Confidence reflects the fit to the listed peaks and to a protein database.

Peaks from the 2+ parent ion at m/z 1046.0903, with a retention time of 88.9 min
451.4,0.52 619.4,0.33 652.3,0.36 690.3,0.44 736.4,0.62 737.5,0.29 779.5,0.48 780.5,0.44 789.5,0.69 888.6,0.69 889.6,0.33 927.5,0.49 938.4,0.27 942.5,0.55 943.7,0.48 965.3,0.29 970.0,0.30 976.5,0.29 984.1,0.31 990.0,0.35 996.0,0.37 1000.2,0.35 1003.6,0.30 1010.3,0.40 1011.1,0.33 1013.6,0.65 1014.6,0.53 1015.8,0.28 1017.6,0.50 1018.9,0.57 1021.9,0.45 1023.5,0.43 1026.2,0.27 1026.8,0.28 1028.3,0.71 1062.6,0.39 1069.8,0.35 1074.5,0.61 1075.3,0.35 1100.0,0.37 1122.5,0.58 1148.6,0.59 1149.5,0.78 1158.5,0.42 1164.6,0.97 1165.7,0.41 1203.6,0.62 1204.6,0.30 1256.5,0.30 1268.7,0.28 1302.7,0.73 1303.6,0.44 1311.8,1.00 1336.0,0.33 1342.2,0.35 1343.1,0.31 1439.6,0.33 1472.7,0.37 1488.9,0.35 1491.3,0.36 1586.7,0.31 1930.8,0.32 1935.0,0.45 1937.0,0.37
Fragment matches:
451.4,y1 +K[+304.2071]
652.3,y3 +SN
780.5,y4 +Q
927.5,y5 +F
1074.5,y6 +F
1203.6,y7 +E
1302.7,y8 +V
1472.7,y10 +AV
1586.7,y11 +N
619.4,b3 +[+304.2071]-TVN
690.3,b4 +A
789.5,b5 +V
888.6,b6 +V
1017.6,b7 +E
1164.6,b8 +F
1311.8,b9 +F
889.6,b6 iso1
1075.3,y6 iso1
1165.7,b8 iso1
1204.6,y7 iso1
1303.6,y8 iso1
Suggested sequence: [+304.2071]-TVNAVVEFFQSNK[+304.2071]
Est. probability: 99%
PTMs: a TMTpro tag on the N-terminus and a TMTpro tag on K13 | Theoretical neutral mass: 2090.1657 Da | Error: +0.1 ppm | Share of listed intensity explained: 39% | Cleavages seen: 10 of 12 | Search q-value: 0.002 | Protein: Intermembrane lipid transfer protein VPS13C (VPS13C, Q709C8) | Precursor neutral mass: 2090.166 Da | Residues the ladder does not order: T1-V2, S11-N12

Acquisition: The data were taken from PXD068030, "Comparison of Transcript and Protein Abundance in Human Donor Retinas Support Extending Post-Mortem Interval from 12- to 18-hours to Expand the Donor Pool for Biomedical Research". Sample organism: Homo sapiens. Recorded for this sample: material: retina (macular punch inferior to fovea); mixed in multiplex: post-mortem interval 12 h and 18 h, 7 donors; fraction: high pH fraction 35% acetonitrile. Proteolysis: trypsin. Mass spectrometer: Orbitrap Eclipse. Fragmentation method: CID. Fragment m/z values are accurate only to about 0.5.